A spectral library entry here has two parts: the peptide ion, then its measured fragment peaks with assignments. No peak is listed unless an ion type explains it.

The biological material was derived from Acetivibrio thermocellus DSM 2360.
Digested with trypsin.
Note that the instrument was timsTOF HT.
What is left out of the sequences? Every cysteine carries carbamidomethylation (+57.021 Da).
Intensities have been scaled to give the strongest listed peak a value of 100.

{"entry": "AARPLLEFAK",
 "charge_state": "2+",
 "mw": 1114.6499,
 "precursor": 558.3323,
 "mz": [218.152, 243.134, 282.153, 299.182, 311.707, 324.229, 365.219, 367.245, 376.229, 409.249, 438.281, 453.268, 481.326, 492.287, 494.260, 509.319, 549.320, 594.406, 605.375, 607.342, 622.403, 671.377, 723.452, 734.417, 751.445, 817.482, 880.509, 898.511, 941.549, 951.544, 956.550, 969.550],
 "intensity": [7, 5, 1, 12, 3, 2, 5, 2, 8, 2, 2, 2, 7, 2, 16, 15, 5, 26, 1, 3, 27, 6, 31, 1, 100, 10, 4, 43, 20, 1, 3, 23],
 "label": ["y2", "int LE", "b3-NH3", "b3", "b6++", "int PLL", "y3", "int RPL", "b7++", "y7++", "int ARPL", "int PLLE", "a5", "b5-NH3", "y4", "b5", "prec-H2O++", "a6", "b6-NH3", "y5", "b6", "int PLLEFA", "a7", "b7-NH3", "b7", "y7", "b8-H2O", "b8", "a9", "b9-H2O", "y8-NH3", "b9"]}
How sure: 99%